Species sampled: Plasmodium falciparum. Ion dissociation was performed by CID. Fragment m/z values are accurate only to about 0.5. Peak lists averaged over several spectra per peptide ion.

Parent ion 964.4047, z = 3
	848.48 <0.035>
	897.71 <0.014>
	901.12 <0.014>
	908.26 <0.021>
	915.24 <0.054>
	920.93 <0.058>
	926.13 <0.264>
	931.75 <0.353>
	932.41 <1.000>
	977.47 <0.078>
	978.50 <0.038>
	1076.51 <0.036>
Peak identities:
848.48 → y7
1076.51 → y9 +VE
908.26 → b14++
931.75 → precursor-H3PO4+++
Potential peptides:
#1 LEEERS[Phospho]NTC[Carbamidomethyl]EETEQVEETSNNKR (0.25)
#2 LEEERSNTC[Carbamidomethyl]EET[Phospho]EQVEETSNNKR (0.15)
#3 LEEERSNT[Phospho]C[Carbamidomethyl]EETEQVEETSNNKR (0.15)
The site of the modification is ambiguous.